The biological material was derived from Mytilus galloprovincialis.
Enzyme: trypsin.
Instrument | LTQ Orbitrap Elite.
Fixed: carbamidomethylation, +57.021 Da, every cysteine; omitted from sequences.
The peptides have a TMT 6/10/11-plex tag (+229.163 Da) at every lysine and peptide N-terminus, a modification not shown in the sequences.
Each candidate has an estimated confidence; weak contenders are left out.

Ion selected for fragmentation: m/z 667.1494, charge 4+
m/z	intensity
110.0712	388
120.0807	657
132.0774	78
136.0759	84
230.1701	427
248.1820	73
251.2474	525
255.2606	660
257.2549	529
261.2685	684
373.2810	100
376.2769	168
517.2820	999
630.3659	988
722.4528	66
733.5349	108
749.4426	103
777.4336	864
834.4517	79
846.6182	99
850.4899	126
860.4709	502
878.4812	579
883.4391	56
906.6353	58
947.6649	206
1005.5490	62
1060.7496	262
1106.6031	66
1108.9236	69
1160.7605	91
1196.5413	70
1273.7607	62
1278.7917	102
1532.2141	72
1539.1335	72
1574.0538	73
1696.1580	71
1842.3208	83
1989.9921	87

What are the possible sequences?
ATDLFTINQDSGIITLKK
Certainty: 99%
Other possibilities: nothing close

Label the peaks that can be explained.
120.0807: immonium F, 230.1701: intact tag, 376.2769: y1, 517.2820: b3, 630.3659: b4, 733.5349: y2, 749.4426: a5, 777.4336: b5, 846.6182: y3, 850.4899: a6, 860.4709: b6-H2O, 878.4812: b6, 947.6649: y4, 1060.7496: y5